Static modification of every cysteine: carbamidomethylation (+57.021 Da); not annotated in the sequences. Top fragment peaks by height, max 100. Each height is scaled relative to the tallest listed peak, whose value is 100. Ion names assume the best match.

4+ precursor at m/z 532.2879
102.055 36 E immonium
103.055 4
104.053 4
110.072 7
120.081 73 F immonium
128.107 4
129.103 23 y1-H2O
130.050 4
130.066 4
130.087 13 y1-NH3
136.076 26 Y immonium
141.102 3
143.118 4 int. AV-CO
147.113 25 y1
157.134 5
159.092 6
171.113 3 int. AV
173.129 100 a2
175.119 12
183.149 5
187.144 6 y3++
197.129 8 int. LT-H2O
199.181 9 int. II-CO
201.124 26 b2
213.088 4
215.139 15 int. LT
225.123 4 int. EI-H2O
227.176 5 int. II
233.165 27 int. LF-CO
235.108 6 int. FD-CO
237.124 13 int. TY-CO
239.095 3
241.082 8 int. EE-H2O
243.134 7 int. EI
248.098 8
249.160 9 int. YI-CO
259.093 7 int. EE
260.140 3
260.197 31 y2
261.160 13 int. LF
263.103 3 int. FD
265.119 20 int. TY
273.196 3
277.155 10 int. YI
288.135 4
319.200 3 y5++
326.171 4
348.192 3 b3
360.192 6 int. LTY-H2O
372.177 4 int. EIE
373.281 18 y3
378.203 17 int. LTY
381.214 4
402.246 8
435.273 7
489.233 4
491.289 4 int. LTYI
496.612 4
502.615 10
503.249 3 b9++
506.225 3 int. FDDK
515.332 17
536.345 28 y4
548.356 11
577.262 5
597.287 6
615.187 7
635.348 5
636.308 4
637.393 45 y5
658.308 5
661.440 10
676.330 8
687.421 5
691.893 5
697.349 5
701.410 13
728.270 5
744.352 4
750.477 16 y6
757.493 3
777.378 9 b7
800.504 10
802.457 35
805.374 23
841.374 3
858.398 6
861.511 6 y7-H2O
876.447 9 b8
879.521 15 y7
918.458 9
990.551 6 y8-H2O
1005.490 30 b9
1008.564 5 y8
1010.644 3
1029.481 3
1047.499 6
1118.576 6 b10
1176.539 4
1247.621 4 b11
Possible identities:
- SLFDDKAVEIEELTYIIK [0.99]
Elemental formula: C98H156N20O32
Calculated monoisotopic mass: 2125.1195 Da
Precursor mass error: +1.4 ppm
Intensity explained: 69%
Bond coverage: 13 of 17

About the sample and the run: Biological source: Homo sapiens. Experimental condition: material: bladder tissue; method: LC-MS/MS, Q Exactive HF. Proteolytic enzyme: trypsin. Fragmented using HCD.